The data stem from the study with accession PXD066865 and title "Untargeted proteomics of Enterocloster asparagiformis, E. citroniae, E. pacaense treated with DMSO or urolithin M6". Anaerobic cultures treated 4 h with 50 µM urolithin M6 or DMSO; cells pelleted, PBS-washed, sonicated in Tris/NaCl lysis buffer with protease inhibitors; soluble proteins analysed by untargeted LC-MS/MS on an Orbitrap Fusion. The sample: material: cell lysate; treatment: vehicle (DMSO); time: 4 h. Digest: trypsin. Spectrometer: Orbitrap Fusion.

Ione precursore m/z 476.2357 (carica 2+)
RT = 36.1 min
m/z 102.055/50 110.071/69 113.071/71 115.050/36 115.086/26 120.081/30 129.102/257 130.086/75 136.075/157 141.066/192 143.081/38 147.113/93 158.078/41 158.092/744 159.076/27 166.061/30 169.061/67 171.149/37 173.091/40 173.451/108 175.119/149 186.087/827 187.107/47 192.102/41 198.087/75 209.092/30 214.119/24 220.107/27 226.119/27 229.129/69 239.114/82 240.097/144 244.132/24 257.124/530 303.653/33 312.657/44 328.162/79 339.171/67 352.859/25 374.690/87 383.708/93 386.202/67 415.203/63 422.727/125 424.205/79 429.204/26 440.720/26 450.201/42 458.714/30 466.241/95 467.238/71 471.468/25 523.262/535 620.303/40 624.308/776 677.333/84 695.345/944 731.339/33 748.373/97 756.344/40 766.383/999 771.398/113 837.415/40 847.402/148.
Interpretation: NAAATGGSFR
Match confidence: confident
PTMs: none
Elemental formula: C39H62N14O14
Calculated monoisotopic mass: 950.4570 Da
Precursor error: -0.2 ppm
Matched intensity: 75%
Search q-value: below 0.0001
Fragment ions: internal-GG at 115.050; internal-AA-CO at 115.086; imm. F at 120.081; internal-TG-H2O at 141.066; internal-AA at 143.081; a2+ at 158.092; internal-TG at 159.076; b2-NH3+ at 169.061; internal-AT at 173.091; y1+ at 175.119; b2+ at 186.087; internal-AAA at 214.119; a3+ at 229.129; b3-H2O+ at 239.114; b3-NH3+ at 240.097; b3+ at 257.124; y6-H2O++ at 303.653; y6++ at 312.657; b4+ at 328.162; y7-H2O++ at 339.171; y8-H2O++ at 374.690; b5+ at 429.204; y4+ at 466.241; y5+ at 523.262; y6+ at 624.308; y7-H2O+ at 677.333; y7+ at 695.345; y8-H2O+ at 748.373; y8+ at 766.383; y9+ at 837.415